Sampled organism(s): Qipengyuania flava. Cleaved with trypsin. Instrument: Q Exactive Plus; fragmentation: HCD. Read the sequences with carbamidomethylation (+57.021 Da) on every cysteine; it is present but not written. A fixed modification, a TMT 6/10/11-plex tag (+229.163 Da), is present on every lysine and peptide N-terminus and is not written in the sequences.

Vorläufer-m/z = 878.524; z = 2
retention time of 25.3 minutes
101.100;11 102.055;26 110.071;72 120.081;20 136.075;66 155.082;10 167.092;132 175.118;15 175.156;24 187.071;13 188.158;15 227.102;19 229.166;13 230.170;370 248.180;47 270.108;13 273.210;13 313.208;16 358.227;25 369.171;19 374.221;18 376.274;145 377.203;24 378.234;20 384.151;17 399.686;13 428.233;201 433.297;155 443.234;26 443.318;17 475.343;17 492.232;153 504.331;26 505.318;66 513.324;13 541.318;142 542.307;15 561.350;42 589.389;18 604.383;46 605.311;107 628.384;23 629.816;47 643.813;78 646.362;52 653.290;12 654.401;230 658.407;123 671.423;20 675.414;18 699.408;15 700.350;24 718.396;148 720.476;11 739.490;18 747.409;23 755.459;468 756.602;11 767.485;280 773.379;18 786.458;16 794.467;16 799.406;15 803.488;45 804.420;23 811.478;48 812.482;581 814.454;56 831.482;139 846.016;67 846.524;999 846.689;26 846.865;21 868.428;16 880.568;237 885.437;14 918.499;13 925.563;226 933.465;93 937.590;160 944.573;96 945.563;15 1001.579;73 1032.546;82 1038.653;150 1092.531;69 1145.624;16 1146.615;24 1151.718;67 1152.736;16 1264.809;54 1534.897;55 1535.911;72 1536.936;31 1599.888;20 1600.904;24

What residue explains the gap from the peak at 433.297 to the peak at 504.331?
That is a gap of 71.034, so it matches alanine (A) (residue mass 71.037).

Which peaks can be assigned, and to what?
m/z 846.524: parent-CH4SO++
m/z 812.482: y7
m/z 755.459: y6
m/z 230.170: tag ion
m/z 767.485: b5-CH4SO
m/z 880.568: b6-CH4SO
m/z 654.401: b4-CH4SO
m/z 925.563: y8
m/z 428.233: b2-CH4SO
m/z 937.590: b7-CH4SO
m/z 433.297: y2
m/z 492.232: b2
m/z 1038.653: y9
m/z 718.396: b4
m/z 376.274: y1
m/z 541.318: b3-CH4SO
m/z 831.482: b5
m/z 658.407: y5
m/z 605.311: b3
m/z 944.573: b6
m/z 1001.579: b7
m/z 1151.718: y10
m/z 1264.809: y11
m/z 803.488: a5
m/z 561.350: y4
m/z 504.331: y3
m/z 377.203: b1
m/z 378.234: y6++

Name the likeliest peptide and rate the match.
M[Oxidation]DIILLGPPGAGK - 99%

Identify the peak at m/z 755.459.
At m/z 755.459: y6, corresponding to the last 6 residues (PPGAGK), charge 1+.

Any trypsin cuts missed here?
The peptide contains none.

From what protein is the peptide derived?
Adenylate kinase (adk, A0A222ETK1), residues 1 to 13.

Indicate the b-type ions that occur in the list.
b1, b2, b3, b4, b5, b6 and b7.